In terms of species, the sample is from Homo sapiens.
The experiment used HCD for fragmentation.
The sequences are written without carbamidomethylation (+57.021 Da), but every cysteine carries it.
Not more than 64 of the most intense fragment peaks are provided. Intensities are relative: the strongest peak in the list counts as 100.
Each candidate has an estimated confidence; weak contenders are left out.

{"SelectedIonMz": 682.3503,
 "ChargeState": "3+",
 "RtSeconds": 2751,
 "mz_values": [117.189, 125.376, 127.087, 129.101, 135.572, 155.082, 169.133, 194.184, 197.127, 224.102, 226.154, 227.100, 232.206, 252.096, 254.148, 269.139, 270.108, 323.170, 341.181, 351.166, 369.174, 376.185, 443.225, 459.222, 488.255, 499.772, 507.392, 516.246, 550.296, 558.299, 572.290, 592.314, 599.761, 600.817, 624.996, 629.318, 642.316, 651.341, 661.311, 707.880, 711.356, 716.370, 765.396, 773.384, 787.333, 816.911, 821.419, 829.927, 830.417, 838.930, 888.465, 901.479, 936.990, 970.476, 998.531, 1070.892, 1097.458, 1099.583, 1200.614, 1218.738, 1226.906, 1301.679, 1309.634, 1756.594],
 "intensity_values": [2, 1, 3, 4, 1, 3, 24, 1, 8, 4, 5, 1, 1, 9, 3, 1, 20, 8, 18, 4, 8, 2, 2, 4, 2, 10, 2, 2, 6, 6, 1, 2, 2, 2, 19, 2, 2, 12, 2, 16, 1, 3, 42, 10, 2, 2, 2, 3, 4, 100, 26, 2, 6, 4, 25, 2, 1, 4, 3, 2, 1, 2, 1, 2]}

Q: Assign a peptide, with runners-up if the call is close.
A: DGPVFDLTTTPKGGTPAGSAR, firm

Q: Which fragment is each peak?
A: 558.299 [y(6)], 716.370 [y(8)], 773.384 [y(9)], 901.479 [y(10)], 998.531 [y(11)], 499.772 [y(11)^2], 1099.583 [y(12)], 550.296 [y(12)^2], 1200.614 [y(13)], 600.817 [y(13)^2], 1301.679 [y(14)], 651.341 [y(14)^2], 707.880 [y(15)^2], 765.396 [y(16)^2], 838.930 [y(17)^2], 888.465 [y(18)^2], 936.990 [y(19)^2], 624.996 [y(19)^3], 270.108 [b(3)], 369.174 [b(4)], 516.246 [b(5)], 642.316 [y(7)-NH3], 829.927 [y(17)-H2O^2], 830.417 [y(17)-NH3^2], 252.096 [b(3)-H2O], 351.166 [b(4)-H2O], 341.181 [a(4)], 127.087 [int GP-CO], 155.082 [int GP], 169.133 [int PV-CO], 197.127 [int PV], 226.154 [int PK], 254.148 [int GPV], 376.185 [int FDL], 459.222 [int PVFD]